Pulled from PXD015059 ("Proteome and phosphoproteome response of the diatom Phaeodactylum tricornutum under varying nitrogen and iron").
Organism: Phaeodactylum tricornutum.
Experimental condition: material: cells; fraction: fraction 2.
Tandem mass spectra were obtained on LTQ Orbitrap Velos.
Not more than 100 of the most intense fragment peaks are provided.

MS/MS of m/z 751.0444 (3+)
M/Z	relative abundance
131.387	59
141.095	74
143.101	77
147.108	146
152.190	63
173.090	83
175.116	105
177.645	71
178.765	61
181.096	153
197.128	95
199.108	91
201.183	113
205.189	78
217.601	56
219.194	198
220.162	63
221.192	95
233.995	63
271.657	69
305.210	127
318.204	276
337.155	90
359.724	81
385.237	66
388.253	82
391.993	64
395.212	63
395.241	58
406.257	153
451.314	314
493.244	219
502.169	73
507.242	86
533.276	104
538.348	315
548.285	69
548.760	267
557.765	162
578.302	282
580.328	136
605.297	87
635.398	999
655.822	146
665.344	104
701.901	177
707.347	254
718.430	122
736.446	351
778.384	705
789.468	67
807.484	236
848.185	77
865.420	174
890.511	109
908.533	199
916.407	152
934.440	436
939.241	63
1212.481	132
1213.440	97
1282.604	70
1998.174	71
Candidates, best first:
- [iTRAQ8plex]-TGDEASS[Phospho]PTLTATPSK[iTRAQ8plex]: 95%
Monoisotopic mass: 2250.1242 Da
Observed mass: 2250.111 Da
Fragment ions: {"173.09": "internal-TA", "181.10": "internal-PT-H2O", "199.11": "internal-PT", "305.21": "intact tag", "318.20": "y3++", "359.72": "y4-H2O++", "395.24": "y5-H2O++", "406.26": "b1", "451.31": "y1", "538.35": "y2", "578.30": "b3", "635.40": "y3", "707.35": "b4", "718.43": "y4-H2O", "736.45": "y4", "778.38": "b5", "789.47": "y5-H2O", "807.48": "y5", "865.42": "b6", "890.51": "y6-H2O", "908.53": "y6", "934.44": "b7-H3PO4"}